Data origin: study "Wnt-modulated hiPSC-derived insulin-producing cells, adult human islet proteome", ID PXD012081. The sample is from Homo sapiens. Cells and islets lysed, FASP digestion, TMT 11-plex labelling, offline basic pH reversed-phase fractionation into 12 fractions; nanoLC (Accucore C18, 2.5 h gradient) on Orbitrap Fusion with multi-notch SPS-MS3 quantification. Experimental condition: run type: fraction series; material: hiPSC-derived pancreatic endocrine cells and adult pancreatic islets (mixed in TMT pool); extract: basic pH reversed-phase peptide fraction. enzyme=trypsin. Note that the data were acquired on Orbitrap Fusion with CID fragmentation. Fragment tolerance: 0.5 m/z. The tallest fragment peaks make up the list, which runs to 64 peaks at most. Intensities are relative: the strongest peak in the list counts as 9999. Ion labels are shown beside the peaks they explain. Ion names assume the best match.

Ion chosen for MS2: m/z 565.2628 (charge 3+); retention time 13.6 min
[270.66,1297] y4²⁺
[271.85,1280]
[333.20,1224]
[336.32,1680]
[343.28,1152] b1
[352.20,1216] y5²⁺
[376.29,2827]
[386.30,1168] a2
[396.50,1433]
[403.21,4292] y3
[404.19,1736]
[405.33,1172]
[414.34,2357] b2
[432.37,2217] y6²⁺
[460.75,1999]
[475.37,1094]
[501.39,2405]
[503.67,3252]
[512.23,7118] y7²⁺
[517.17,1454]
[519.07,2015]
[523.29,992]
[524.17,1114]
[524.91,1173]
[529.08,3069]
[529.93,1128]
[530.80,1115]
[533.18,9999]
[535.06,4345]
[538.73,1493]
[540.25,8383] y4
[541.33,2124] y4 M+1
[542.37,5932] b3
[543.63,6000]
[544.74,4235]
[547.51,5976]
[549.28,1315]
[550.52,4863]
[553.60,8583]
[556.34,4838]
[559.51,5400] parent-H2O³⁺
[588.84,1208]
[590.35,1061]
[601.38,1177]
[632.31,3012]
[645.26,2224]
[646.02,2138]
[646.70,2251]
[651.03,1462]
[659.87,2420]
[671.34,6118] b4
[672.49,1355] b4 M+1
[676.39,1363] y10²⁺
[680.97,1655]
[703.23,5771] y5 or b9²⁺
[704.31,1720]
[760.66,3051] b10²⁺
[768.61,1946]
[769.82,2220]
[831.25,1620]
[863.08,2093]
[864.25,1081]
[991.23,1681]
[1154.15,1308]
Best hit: [+229.1629]-LAQEC[+57.0215]C[+57.0215]YHNNR - confident, 99%
PTMs: a TMT 6/10/11-plex tag on the N-terminus, carbamidomethylation on C5 and carbamidomethylation on C6
Formula: C66[13C]4H109N22[15N]O22S2
Precursor error: +0.1 ppm
Intensity explained: 34%
Cleavages seen: 9 of 10
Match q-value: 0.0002
Source protein: Integrator complex subunit 7 (INTS7, Q9NVH2)
Taxon: Homo sapiens
Observed mass: 1692.767 Da
Stretches of unproven order: none